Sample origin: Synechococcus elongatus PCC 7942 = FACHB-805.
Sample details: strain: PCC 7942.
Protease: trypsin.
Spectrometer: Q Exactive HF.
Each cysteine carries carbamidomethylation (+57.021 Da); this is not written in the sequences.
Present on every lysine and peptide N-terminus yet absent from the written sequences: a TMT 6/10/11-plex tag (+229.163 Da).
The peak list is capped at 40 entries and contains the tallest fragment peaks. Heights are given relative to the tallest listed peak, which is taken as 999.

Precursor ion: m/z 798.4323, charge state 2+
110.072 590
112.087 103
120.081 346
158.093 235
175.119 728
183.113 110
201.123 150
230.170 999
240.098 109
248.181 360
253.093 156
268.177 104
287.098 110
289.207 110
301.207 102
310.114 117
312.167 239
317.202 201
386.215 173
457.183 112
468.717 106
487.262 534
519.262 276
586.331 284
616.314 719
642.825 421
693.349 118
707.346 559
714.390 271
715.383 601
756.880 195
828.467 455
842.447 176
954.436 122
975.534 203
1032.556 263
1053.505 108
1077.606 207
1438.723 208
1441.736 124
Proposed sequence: SSDFSNSVLVGVR
Match confidence: probable, 90%
PTMs: only the fixed ones
Error: -1.1 ppm
Backbone bonds with an ion: 5 of 12
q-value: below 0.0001
Source protein: Pentapeptide repeat (Synpcc7942_0313, Q31RH4)
Organism: Synechococcus elongatus
Fragment annotation: 230.17 intact tag | 175.12 y1 | 120.08 immonium F | 519.26 b3 | 158.09 y1-NH3 | 1077.61 y10 | 317.20 b1 | 954.44 b7 | 289.21 a1 | 1053.51 b8 | 112.09 immonium R-NH3